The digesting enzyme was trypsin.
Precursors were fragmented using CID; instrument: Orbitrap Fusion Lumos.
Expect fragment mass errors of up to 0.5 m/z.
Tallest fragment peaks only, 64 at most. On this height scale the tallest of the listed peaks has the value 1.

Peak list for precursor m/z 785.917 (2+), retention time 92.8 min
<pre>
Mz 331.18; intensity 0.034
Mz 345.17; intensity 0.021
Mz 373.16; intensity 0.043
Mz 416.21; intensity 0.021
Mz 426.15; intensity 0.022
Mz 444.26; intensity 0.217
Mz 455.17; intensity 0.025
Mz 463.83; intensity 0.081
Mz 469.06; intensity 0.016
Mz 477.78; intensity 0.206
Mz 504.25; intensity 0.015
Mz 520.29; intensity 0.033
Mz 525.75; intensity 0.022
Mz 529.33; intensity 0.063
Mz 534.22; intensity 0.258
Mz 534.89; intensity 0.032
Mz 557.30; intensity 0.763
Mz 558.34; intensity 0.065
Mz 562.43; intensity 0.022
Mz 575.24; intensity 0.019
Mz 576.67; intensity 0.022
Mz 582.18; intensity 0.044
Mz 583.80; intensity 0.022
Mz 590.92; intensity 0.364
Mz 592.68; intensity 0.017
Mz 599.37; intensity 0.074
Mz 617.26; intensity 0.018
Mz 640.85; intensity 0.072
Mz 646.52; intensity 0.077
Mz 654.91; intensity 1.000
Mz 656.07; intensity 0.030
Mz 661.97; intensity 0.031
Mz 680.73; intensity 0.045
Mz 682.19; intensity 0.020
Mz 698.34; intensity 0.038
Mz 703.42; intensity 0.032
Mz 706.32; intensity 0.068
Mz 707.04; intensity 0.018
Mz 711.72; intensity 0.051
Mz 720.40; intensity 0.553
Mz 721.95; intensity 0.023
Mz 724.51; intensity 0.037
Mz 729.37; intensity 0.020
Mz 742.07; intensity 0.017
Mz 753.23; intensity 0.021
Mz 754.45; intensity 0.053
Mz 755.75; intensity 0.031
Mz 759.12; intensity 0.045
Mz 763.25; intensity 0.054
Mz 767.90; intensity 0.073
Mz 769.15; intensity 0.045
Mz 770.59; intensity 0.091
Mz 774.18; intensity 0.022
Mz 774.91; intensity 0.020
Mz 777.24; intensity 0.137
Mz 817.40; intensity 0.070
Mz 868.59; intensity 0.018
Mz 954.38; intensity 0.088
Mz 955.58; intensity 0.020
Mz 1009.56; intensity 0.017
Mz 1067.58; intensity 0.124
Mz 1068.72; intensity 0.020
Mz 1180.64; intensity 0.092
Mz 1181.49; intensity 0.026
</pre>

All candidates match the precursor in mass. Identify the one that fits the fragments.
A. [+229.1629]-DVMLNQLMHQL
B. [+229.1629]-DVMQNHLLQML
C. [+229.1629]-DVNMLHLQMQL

Answer: B ([+229.1629]-DVMQNHLLQML).

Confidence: confident
Assignments:
| m/z | ion |
|---|---|
| 504.25 | y4+ |
| 754.45 | y6+ +HL |
| 345.17 | b1+ +[+229.1629]-D |
| 444.26 | b2+ +V |
| 703.42 | b4+ +MQ |
| 817.40 | b5+ +N |
| 954.38 | b6+ +H |
| 477.78 | b6++ |
| 1067.58 | b7+ +L |
| 534.22 | b7++ |
| 1180.64 | b8+ +L |
| 590.92 | b8++ |
| 654.91 | b9++ +Q |
| 720.40 | b10++ +M |
| 373.16 | y3-H2O+ |
| 599.37 | y5-H2O+ |
| 426.15 | b2-H2O+ |
| 557.30 | b3-H2O+ |
| 416.21 | a2+ |
| 777.24 | p-H2O++ |
| 558.34 | b3-H2O+ M+1 |
| 1068.72 | b7+ M+1 |
| 1181.49 | b8+ M+1 |